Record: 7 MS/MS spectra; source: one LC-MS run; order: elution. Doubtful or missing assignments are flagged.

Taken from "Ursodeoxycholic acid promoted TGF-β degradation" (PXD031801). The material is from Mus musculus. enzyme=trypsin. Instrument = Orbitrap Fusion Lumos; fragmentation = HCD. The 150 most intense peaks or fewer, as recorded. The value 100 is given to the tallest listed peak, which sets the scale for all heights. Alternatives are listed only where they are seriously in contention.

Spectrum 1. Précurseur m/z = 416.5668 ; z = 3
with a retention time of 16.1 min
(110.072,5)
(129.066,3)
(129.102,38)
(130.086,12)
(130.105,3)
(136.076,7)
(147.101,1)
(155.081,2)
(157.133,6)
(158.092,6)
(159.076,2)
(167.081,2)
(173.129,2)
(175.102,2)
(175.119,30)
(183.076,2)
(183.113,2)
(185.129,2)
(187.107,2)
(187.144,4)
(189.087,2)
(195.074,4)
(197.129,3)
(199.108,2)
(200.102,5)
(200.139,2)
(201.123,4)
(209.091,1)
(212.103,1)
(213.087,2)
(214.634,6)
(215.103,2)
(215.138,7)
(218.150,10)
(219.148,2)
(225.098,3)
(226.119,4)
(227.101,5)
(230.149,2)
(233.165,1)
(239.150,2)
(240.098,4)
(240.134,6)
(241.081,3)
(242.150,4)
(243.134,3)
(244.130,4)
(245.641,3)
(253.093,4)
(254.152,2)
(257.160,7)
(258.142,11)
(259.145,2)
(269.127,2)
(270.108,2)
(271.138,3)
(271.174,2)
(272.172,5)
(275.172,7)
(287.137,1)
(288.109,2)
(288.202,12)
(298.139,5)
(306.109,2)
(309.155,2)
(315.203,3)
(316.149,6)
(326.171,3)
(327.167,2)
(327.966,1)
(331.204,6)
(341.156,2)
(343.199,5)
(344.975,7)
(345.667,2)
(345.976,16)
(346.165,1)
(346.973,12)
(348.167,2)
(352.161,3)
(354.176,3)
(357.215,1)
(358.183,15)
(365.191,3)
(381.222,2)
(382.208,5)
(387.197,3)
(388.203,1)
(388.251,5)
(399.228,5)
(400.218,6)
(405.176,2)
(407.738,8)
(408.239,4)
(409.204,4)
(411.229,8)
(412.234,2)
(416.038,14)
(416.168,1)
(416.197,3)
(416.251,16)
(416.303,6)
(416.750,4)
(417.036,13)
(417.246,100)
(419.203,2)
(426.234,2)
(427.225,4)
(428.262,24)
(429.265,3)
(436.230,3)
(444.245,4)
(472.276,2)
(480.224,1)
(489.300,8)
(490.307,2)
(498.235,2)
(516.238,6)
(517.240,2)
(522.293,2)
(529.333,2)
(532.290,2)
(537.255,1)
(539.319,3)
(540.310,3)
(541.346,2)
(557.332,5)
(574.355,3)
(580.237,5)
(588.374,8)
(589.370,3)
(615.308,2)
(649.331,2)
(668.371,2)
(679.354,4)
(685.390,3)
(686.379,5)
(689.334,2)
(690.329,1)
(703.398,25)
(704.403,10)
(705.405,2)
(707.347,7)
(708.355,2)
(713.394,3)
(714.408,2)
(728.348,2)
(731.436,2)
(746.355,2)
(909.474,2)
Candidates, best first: {"(ac)-KGHAVGDIPGVR": "40%"}
Identified fragments:
- Imm-H, 110.07
- y1-NH3, 158.09
- y1, 175.12
- a2, 200.14
- y4²⁺, 214.63
- internal PGV, 254.15
- y2-NH3, 257.16
- y5²⁺, 271.17
- internal DIP, 326.17
- b7-NH3²⁺, 345.67
- b7-NH3²⁺ iso1, 346.17
- b3-NH3, 348.17
- b7²⁺, 354.18
- b3, 365.19
- b4-NH3, 419.20
- y4, 428.26
- y4 iso1, 429.27
- b4, 436.23
- y5, 541.35
- a7, 679.35
- b7-H2O, 689.33
- b7, 707.35
- b7 iso1, 708.36
- y7, 713.39

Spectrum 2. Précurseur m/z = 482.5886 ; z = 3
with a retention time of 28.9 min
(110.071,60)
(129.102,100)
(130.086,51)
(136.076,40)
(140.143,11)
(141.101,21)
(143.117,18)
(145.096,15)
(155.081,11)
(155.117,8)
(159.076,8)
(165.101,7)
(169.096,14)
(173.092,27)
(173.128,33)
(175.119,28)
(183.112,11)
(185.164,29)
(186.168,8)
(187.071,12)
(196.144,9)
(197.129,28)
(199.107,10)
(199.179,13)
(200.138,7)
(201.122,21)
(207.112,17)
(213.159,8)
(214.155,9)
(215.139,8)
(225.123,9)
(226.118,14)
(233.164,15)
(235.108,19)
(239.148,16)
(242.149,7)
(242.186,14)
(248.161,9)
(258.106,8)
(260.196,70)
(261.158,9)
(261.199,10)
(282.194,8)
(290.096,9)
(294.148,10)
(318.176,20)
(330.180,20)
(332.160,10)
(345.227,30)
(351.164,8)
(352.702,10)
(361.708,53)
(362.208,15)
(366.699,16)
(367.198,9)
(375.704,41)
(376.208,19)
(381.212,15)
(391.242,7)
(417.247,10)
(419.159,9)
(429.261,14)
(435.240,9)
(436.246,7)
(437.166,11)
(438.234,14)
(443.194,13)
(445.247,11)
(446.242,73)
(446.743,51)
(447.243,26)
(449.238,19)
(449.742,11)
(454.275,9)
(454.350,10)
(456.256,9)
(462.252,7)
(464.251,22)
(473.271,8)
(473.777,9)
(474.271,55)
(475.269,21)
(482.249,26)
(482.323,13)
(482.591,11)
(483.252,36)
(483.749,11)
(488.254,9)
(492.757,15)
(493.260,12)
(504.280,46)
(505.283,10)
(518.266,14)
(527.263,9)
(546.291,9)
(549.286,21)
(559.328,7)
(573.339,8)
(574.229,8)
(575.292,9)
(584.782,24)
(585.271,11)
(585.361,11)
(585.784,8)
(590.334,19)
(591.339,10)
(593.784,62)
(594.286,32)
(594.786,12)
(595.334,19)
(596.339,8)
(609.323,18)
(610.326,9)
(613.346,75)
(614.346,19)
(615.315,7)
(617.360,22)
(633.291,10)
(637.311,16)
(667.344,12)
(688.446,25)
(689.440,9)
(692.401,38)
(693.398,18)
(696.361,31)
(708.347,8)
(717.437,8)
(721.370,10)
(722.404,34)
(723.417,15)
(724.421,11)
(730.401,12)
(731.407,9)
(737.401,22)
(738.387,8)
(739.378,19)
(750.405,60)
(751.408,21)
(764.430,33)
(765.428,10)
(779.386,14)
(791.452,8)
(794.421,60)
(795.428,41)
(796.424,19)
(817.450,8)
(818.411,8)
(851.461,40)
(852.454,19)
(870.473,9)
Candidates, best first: {"(+26)-VRFPSHFSSDLK": "60%"}
Identified fragments:
- Imm-H, 110.07
- y1-H2O, 129.10
- y1-NH3, 130.09
- y2-H2O, 242.19
- y2, 260.20
- y2 iso1, 261.20
- b2, 282.19
- internal SSD, 290.10
- internal FPS, 332.16
- b6-H2O²⁺, 366.70
- b6-H2O²⁺ iso1, 367.20
- b6²⁺, 375.70
- b6²⁺ iso1, 376.21
- b3, 429.26
- internal FSSD, 437.17
- b7²⁺, 449.24
- b7²⁺ iso1, 449.74
- y4, 462.25
- p³⁺, 482.59
- b8²⁺, 492.76
- b8²⁺ iso1, 493.26
- b9-H2O²⁺, 527.26
- y5, 549.29
- b10-H2O²⁺, 584.78
- b10-NH3²⁺, 585.27
- b10²⁺, 593.78
- b10²⁺ iso1, 594.29
- b10²⁺ iso2, 594.79
- b5-H2O, 595.33
- b5-H2O iso1, 596.34
- b5, 613.35
- b5 iso1, 614.35
- y6, 696.36
- a6, 722.40
- b6, 750.41
- b6 iso1, 751.41

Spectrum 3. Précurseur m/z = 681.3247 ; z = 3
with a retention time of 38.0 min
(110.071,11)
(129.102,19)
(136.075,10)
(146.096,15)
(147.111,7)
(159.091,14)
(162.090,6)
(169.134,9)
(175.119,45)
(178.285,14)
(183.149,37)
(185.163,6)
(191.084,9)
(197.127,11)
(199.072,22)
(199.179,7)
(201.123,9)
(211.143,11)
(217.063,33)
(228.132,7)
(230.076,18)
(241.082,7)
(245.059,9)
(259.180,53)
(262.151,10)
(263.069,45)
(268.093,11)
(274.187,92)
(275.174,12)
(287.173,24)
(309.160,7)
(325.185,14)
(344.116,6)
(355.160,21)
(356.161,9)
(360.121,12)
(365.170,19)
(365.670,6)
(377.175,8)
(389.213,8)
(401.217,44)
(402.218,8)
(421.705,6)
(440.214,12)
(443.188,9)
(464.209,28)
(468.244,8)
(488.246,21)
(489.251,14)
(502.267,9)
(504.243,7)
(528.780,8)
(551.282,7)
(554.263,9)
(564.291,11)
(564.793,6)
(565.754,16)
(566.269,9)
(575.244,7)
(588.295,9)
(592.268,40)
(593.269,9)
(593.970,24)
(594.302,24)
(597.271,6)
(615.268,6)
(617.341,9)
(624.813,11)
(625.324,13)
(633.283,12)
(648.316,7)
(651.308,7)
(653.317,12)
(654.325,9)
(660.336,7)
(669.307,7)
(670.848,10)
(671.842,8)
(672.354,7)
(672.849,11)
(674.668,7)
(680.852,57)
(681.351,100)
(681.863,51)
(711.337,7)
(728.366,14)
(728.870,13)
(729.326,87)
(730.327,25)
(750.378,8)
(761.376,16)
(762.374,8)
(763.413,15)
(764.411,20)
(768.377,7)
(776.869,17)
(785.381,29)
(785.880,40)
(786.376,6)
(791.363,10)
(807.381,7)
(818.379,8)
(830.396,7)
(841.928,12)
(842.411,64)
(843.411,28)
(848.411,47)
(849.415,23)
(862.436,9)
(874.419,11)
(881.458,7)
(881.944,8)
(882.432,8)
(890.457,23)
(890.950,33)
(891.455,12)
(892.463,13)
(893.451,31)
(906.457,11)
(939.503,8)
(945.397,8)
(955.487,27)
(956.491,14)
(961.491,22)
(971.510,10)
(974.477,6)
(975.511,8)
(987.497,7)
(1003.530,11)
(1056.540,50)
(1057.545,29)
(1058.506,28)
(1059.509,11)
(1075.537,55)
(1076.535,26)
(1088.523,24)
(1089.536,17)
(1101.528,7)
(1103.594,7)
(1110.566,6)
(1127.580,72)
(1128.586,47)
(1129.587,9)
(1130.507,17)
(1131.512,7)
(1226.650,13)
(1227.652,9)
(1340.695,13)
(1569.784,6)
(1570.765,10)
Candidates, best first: {"M(ox)DPLNDNVATLLHQSSDR": "99%"}
Modifications: oxidation on M1
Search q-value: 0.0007
Identified fragments:
- Imm-H, 110.07
- y1, 175.12
- b2-CH4SO, 199.07
- b2-H2O, 245.06
- b2, 263.07
- internal PLN, 325.19
- b3, 360.12
- y6²⁺, 365.17
- y6²⁺ iso1, 365.67
- y3, 377.18
- y7²⁺, 421.71
- internal DPLN, 440.21
- internal NDNV, 443.19
- y4, 464.21
- y9²⁺, 528.78
- y10²⁺, 564.29
- y10²⁺ iso1, 564.79
- y5-NH3, 575.24
- y5, 592.27
- y5 iso1, 593.27
- y16³⁺, 593.97
- y16³⁺ iso1, 594.30
- y12²⁺, 670.85
- y13²⁺, 728.37
- y13²⁺ iso1, 728.87
- y6, 729.33
- y6 iso1, 730.33
- y14-NH3²⁺, 776.87
- y14²⁺, 785.38
- y14²⁺ iso1, 785.88
- y14²⁺ iso2, 786.38
- y15²⁺, 841.93
- y7, 842.41
- y7 iso1, 843.41
- y16-H2O²⁺, 881.46
- y16-NH3²⁺, 881.94
- y16²⁺, 890.46
- y8, 955.49
- y8 iso1, 956.49
- y9, 1056.54
- y9 iso1, 1057.55
- y10-NH3, 1110.57
- y10, 1127.58
- y10 iso1, 1128.59
- y10 iso2, 1129.59
- y11, 1226.65
- y11 iso1, 1227.65
- y12, 1340.70
- y14, 1569.78

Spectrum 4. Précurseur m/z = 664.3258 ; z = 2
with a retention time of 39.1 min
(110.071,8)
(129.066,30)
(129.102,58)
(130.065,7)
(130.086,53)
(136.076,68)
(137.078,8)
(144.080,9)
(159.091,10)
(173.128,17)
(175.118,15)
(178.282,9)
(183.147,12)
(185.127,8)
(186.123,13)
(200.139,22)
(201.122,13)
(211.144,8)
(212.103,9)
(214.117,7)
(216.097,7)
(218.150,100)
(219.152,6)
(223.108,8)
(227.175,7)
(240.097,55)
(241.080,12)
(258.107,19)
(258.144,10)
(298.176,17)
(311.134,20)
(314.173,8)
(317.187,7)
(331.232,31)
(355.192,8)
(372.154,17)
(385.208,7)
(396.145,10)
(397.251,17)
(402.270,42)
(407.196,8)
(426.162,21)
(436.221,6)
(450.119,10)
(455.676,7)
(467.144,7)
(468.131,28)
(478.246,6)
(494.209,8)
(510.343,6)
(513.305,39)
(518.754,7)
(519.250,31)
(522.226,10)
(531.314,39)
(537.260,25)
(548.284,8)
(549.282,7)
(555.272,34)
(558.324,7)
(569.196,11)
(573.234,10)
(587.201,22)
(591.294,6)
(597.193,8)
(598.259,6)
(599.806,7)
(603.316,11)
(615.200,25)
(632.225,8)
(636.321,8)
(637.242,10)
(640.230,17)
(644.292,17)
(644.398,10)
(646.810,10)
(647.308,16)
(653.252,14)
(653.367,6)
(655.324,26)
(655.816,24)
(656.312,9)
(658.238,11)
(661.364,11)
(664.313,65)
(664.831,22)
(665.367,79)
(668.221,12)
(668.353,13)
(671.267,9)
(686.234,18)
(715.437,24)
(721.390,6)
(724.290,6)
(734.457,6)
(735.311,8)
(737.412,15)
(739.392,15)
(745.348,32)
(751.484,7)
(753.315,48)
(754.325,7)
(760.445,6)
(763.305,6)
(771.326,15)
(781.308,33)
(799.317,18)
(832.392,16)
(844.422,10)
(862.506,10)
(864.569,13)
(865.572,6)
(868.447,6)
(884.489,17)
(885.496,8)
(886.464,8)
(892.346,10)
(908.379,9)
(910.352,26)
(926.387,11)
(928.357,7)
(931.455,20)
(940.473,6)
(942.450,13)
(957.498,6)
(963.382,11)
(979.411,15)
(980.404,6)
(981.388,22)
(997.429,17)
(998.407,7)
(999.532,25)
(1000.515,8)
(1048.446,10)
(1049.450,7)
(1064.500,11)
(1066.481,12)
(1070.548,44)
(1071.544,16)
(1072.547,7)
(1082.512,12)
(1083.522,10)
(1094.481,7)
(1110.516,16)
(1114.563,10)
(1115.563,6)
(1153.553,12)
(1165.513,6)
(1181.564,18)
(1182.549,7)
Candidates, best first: {"EQADFAIEALAK and a sodium ion in place of a proton (+21.982 Da), position not fixed by the fragments": "45%", "EQADFALEALAK, carrying a sodium ion in place of a proton (+21.982 Da) at an undetermined site": "45%"}
The sequence fits with Ile and with Leu.
Identified fragments, assuming the first:
- y1-H2O, 129.10
- y1-NH3, 130.09
- y2-H2O, 200.14
- y2-NH3, 201.12
- y2, 218.15
- y2 iso1, 219.15
- b2-H2O, 240.10
- b2-NH3, 241.08
- b2, 258.11
- b3-H2O, 311.13
- internal AIE, 314.17
- y3, 331.23
- internal AIEA, 385.21
- y4, 402.27
- y5-H2O, 513.31
- y5, 531.31
- y11-NH3²⁺, 591.29
- y11²⁺, 599.81
- y6, 644.40
- p-H2O²⁺, 655.32
- p-NH3²⁺, 655.82
- p-NH3²⁺ iso1, 656.31
- y7, 715.44
- y8, 862.51
- b8-H2O, 908.38
- b8, 926.39
- b9-H2O, 979.41
- b9, 997.43
- y9, 999.53
- y10, 1070.55
- y10 iso1, 1071.54
- y10 iso2, 1072.55
- a10, 1082.51
- a10 iso1, 1083.52
- b10, 1110.52
- a11, 1153.55
- b11, 1181.56

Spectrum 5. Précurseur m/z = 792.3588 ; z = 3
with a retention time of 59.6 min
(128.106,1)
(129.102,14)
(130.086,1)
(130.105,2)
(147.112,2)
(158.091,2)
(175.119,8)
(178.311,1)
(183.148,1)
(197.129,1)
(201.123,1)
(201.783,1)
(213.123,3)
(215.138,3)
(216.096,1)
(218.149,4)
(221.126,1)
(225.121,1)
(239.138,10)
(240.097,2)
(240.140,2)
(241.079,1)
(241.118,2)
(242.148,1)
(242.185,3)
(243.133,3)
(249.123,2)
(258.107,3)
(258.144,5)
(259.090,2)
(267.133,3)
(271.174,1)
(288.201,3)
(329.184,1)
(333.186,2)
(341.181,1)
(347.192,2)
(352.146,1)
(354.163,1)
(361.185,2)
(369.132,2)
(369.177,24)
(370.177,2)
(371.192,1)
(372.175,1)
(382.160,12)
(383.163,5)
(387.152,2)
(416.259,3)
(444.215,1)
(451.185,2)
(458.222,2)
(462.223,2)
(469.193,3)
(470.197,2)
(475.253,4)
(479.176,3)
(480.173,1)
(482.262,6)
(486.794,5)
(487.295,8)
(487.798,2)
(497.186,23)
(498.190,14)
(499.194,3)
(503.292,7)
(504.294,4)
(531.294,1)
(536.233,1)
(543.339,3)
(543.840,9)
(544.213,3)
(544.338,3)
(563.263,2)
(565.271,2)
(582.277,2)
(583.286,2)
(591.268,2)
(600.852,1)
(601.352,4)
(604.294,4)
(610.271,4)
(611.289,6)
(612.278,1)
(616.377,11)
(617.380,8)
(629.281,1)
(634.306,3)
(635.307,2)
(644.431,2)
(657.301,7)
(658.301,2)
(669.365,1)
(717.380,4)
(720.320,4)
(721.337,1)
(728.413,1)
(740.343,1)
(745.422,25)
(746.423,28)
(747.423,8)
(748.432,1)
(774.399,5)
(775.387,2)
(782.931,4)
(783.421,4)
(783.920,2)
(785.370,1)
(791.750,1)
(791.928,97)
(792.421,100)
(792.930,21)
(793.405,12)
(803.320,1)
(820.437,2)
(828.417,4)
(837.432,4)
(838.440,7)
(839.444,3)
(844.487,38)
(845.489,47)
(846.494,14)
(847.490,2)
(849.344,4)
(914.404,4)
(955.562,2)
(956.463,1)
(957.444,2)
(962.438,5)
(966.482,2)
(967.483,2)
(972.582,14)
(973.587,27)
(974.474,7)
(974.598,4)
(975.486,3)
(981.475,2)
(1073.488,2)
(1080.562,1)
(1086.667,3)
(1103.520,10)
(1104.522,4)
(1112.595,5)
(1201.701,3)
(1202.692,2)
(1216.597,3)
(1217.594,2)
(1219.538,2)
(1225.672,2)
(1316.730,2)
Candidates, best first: {"(+26)-M(ox)QQNIQELEEQLEEEESAR": "40%"}
Identified fragments:
- y1-NH3, 158.09
- y1, 175.12
- y3, 333.19
- y6-NH3²⁺, 352.15
- y4-H2O, 444.22
- y4, 462.22
- b4, 544.21
- y5, 591.27
- y10²⁺, 610.27
- b5, 657.30
- b5 iso1, 658.30
- y6, 720.32
- b6, 785.37
- y7, 849.34
- b7, 914.40
- y8, 962.44
- y9-NH3, 1073.49
- y10, 1219.54

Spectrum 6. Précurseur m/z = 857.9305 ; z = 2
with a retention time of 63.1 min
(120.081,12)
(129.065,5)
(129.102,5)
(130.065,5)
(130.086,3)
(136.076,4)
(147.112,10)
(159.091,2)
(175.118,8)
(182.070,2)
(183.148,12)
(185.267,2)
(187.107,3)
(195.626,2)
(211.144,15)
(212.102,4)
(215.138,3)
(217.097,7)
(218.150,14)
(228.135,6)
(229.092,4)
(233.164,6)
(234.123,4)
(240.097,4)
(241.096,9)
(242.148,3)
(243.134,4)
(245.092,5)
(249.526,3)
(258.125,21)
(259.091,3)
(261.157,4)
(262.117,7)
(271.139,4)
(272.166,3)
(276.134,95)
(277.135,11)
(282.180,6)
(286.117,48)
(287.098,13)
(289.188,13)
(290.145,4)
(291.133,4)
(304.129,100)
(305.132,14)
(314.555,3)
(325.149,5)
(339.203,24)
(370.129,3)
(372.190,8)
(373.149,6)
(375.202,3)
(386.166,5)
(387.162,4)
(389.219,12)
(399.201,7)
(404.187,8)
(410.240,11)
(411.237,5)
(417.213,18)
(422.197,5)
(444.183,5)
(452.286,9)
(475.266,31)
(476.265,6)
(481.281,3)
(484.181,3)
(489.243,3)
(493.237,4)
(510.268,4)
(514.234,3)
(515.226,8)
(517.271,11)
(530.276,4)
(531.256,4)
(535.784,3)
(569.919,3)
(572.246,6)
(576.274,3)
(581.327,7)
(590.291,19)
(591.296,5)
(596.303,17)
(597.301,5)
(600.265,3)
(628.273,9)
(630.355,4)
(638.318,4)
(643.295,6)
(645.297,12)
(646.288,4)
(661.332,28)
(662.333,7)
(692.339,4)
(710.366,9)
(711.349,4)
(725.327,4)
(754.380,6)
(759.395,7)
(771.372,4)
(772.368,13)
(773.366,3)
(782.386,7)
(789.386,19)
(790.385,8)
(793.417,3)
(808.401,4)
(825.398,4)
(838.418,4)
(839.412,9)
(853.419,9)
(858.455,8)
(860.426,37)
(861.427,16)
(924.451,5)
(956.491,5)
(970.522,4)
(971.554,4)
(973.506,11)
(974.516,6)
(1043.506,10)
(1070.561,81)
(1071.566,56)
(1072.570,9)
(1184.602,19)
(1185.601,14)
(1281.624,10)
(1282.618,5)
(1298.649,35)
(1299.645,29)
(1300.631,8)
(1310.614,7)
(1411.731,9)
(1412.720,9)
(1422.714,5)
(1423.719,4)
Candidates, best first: {"(ac)-NFINNPLAQADWAAK": "70%"}
Identified fragments:
- Imm-F, 120.08
- a1, 129.07
- y1-H2O, 129.10
- y1-NH3, 130.09
- y1, 147.11
- Imm-W, 159.09
- internal PL-CO, 183.15
- internal PL, 211.14
- internal NP, 212.10
- y2, 218.15
- internal IN, 228.14
- internal NN, 229.09
- internal FI-CO, 233.16
- internal WA, 258.13
- internal FI, 261.16
- internal AQA, 271.14
- a2, 276.13
- a2 iso1, 277.14
- internal PLA, 282.18
- b2-H2O, 286.12
- y3, 289.19
- b2, 304.13
- b2 iso1, 305.13
- internal ADW, 373.15
- internal FIN, 375.20
- internal AQAD, 386.17
- a3, 389.22
- b3-H2O, 399.20
- internal PLAQ, 410.24
- b3, 417.21
- y4, 475.27
- y4 iso1, 476.27
- internal FINN, 489.24
- b4-NH3, 514.23
- b4, 531.26
- y10²⁺, 535.78
- y5, 590.29
- y5 iso1, 591.30
- internal PLAQAD, 596.30
- internal PLAQAD iso1, 597.30
- b5-NH3, 628.27
- b5, 645.30
- y6, 661.33
- y6 iso1, 662.33
- b6-NH3, 725.33
- y7-H2O, 771.37
- y7-NH3, 772.37
- y7-NH3 iso1, 773.37
- y7, 789.39
- y7 iso1, 790.39
- y8, 860.43
- y8 iso1, 861.43
- y9-NH3, 956.49
- y9, 973.51
- y9 iso1, 974.52
- y10, 1070.56
- y10 iso1, 1071.57
- y10 iso2, 1072.57
- y11, 1184.60
- y11 iso1, 1185.60
- y12-NH3, 1281.62
- y12-NH3 iso1, 1282.62
- y12, 1298.65
- y12 iso1, 1299.65
- y13, 1411.73

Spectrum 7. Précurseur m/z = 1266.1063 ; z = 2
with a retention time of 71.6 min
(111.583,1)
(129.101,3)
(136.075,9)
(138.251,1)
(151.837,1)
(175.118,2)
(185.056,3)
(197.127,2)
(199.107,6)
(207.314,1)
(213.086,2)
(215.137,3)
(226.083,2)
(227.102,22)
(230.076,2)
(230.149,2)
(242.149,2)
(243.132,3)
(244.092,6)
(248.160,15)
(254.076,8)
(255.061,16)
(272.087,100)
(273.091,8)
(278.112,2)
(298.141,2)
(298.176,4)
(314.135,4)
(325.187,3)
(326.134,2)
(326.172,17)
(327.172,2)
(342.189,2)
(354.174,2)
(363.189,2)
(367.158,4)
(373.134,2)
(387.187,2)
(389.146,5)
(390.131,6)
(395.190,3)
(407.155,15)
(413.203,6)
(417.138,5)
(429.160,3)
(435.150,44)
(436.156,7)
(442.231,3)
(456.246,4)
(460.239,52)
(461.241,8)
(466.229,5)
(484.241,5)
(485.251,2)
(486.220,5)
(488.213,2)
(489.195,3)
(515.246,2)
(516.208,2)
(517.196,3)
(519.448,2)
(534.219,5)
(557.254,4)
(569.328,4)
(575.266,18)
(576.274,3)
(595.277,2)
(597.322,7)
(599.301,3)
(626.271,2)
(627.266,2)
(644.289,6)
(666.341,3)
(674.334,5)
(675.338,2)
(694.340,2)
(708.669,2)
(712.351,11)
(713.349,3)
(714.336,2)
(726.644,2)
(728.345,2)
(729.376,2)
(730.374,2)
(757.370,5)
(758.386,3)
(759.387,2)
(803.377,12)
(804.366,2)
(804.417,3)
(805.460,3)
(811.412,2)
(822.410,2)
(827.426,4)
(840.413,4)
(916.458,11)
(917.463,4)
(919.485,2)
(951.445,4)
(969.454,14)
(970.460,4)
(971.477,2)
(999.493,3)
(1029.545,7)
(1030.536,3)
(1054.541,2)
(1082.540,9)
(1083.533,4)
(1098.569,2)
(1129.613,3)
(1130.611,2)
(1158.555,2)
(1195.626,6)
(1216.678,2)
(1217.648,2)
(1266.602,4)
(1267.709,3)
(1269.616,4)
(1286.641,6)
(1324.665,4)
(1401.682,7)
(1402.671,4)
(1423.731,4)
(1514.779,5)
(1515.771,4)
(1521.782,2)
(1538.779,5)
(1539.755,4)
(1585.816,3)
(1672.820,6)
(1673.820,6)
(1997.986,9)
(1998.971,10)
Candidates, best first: {"(ac)-DNYVPEVSALDQEIIEVDPDTK": "60%"}
Identified fragments:
- y1-H2O, 129.10
- Imm-Y, 136.08
- internal VP, 197.13
- internal PE-CO, 199.11
- internal DP, 213.09
- internal EI-CO, 215.14
- internal PE, 227.10
- y2-H2O, 230.15
- internal EI, 243.13
- a2, 244.09
- y2, 248.16
- b2-H2O, 254.08
- b2-NH3, 255.06
- b2, 272.09
- b2 iso1, 273.09
- internal NY, 278.11
- internal PDT, 314.14
- internal VPE, 326.17
- internal VPE iso1, 327.17
- y3, 363.19
- internal DQE, 373.13
- internal EVSA, 387.19
- a3, 407.16
- internal PEVS, 413.20
- b3-H2O, 417.14
- internal DPDT, 429.16
- b3, 435.15
- b3 iso1, 436.16
- y4-H2O, 442.23
- y4, 460.24
- y4 iso1, 461.24
- internal PEVSA, 484.24
- internal LDQE, 486.22
- b4-H2O, 516.21
- b4-NH3, 517.20
- b4, 534.22
- y5-H2O, 557.25
- y5, 575.27
- y5 iso1, 576.27
- internal PEVSAL, 597.32
- y6, 674.33
- y6 iso1, 675.34
- y7, 803.38
- y8, 916.46
- y8 iso1, 917.46
- y18²⁺, 999.49
- y9, 1029.55
- y11-NH3, 1269.62
- y11, 1286.64
- y12, 1401.68
- y15, 1672.82
- y15 iso1, 1673.82
- y18, 1997.99